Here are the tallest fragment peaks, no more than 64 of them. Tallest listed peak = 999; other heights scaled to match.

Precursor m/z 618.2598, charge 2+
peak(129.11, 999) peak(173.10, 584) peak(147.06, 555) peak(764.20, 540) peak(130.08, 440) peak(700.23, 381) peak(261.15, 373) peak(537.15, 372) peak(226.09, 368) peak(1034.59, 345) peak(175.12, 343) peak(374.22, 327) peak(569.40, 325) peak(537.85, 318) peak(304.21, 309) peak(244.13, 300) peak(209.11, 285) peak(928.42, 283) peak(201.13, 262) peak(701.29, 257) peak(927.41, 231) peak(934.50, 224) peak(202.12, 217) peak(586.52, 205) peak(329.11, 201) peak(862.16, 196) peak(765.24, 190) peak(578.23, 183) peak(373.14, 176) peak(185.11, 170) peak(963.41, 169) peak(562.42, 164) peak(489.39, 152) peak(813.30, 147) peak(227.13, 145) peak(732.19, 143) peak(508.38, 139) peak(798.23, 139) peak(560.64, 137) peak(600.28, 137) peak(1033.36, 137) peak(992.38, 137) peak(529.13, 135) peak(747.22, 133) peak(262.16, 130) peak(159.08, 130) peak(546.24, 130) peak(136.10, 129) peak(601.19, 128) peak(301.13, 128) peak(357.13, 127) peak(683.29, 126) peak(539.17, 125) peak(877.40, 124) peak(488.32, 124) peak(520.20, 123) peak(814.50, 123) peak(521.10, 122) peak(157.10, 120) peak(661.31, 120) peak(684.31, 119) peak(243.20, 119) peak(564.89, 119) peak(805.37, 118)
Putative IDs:
1. RFS(+79.97)M(+15.99)EDLNK 0.99
Modified residues: phosphorylation on S3 and oxidation on M4 | Formula: C48H79N14O20PS | Precursor error: -0.2 ppm | Intensity explained: 33% | From protein: Cyclin-dependent kinase 18 (Cdk18, O35832) | Organism: Rattus norvegicus | Residues the ladder does not order: R1-F2, S3-E5
Ion assignments: 129.11 = a1 | 147.06 = y1 | 243.20 = y2-H2O | 261.15 = y2 | 304.21 = b2 | 357.13 = y3-NH3 | 373.14 = b3-H3PO4 | 374.22 = y3 | 489.39 = y4 | 520.20 = b4-H3PO4 | 569.40 = parent-H3PO4^2+ | 600.28 = b4-H2O or y5-H2O | 747.22 = b5 | 764.20 = b6-H3PO4 | 862.16 = b6 | 877.40 = b7-H3PO4

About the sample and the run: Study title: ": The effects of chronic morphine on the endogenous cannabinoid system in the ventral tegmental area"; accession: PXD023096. Sample: Rattus norvegicus. Experimental condition: strain: Sprague Dawley; material: ventral tegmental area tissue; extract: RIPA lysate, SDS-PAGE in-gel trypsin digest. Analysis was carried out on Orbitrap Fusion Lumos. Fragments were measured at unit resolution, so match them within 0.5 m/z.